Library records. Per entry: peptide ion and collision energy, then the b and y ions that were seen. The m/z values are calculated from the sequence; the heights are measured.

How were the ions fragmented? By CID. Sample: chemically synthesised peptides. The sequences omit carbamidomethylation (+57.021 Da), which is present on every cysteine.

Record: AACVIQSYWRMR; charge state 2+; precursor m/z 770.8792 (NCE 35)
303.112	87	b3
306.159	31	y2
402.181	81	b4
449.721	10	y6²⁺
462.261	19	y3
513.751	38	y7²⁺
515.265	47	b5
570.293	40	y8²⁺
618.303	22	b10²⁺
619.827	50	y9²⁺
643.323	31	b6
648.340	57	y4
683.823	33	b11²⁺
699.842	50	y10²⁺
730.355	40	b7
735.361	87	y11²⁺
811.403	29	y5
893.419	12	b8
898.435	40	y6
1026.494	56	y7
1079.498	33	b9
1139.578	40	y8
1235.599	68	b10
1238.646	12	y9
1366.640	100	b11
1398.677	2	y10

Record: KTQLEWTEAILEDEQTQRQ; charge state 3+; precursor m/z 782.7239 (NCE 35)
230.150	1	b2
236.150	1	b4²⁺
303.178	7	y2
330.675	1	y5²⁺
358.208	2	b3
395.196	1	y6²⁺
431.236	4	y3
444.235	1	b7²⁺
452.710	1	y7²⁺
471.293	4	b4
508.756	2	b8²⁺
517.231	1	y8²⁺
532.284	9	y4
544.275	5	b9²⁺
573.773	2	y9²⁺
600.817	18	b10²⁺
630.315	1	y10²⁺
657.359	23	b11²⁺
660.342	6	y5
721.880	32	b12²⁺
730.355	4	y12²⁺
786.414	1	b6
789.385	2	y6
843.915	10	b14²⁺
873.918	1	y14²⁺
887.462	17	b7
904.412	7	y7
907.944	35	b15²⁺
958.468	29	b16²⁺
994.982	4	y16²⁺
1016.505	12	b8
1022.497	44	b17²⁺
1033.454	5	y8
1087.542	7	b9
1100.548	100	b18²⁺
1109.535	2	y18²⁺
1146.539	2	y9
1200.626	10	b10
1259.623	1	y10
1313.710	3	b11
1330.660	1	y11
1442.753	1	b12
1557.780	1	b13
1560.750	1	y13
1686.822	1	b14
1915.928	1	b16

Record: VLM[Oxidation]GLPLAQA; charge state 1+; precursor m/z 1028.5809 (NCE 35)
289.151	1	y3
360.195	1	b3
402.235	1	y4
417.217	2	b4
499.287	100	y5
530.301	15	b5
612.372	2	y6
627.353	4	b6
669.393	6	y7
740.438	26	b7
811.475	69	b8
816.428	9	y8
929.512	1	y9
939.533	81	b9

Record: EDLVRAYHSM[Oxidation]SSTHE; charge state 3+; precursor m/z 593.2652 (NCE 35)
237.103	1	y4²⁺
245.077	6	b2
280.619	1	y5²⁺
285.119	18	y2
307.169	1	b5²⁺
342.687	1	b6²⁺
354.137	1	y6²⁺
358.161	4	b3
386.167	4	y3
397.653	12	y7²⁺
424.219	1	b7²⁺
457.229	10	b4
466.182	12	y8²⁺
473.199	7	y4
492.749	64	b8²⁺
536.265	35	b9²⁺
547.714	6	y9²⁺
560.231	100	y5
583.233	12	y10²⁺
609.782	12	b10²⁺
613.330	5	b5
653.298	18	b11²⁺
661.283	14	y11²⁺
684.367	12	b6
696.814	5	b12²⁺
707.266	25	y6
710.817	23	y12²⁺
747.338	35	b13²⁺
767.359	28	y13²⁺
794.299	60	y7
815.868	49	b14²⁺
824.873	13	y14²⁺
847.431	35	b7
931.357	6	y8
984.490	19	b8
1071.522	1	b9
1094.421	1	y9
1165.458	1	y10
1218.557	1	b10
1321.559	1	y11
1392.621	1	b12
1493.669	1	b13

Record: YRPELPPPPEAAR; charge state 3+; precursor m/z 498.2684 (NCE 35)
159.100	1	y3²⁺
175.119	2	y1
209.116	1	b3²⁺
246.156	1	y2
272.148	2	y5²⁺
273.637	1	b4²⁺
317.193	1	y3
320.674	6	y6²⁺
330.179	8	b5²⁺
369.201	13	y7²⁺
378.706	68	b6²⁺
417.727	100	y8²⁺
427.232	70	b7²⁺
446.236	2	y4
474.269	5	y9²⁺
475.758	40	b8²⁺
524.285	2	b9²⁺
543.289	23	y5
546.267	2	b4
587.317	3	y11²⁺
588.806	2	b10²⁺
624.325	1	b11²⁺
640.341	34	y6
659.351	71	b5
665.367	1	y12²⁺
737.394	28	y7
756.404	6	b6
834.447	2	y8
853.457	2	b7
947.531	1	y9
1047.562	1	b9
1076.573	1	y10
1173.626	1	y11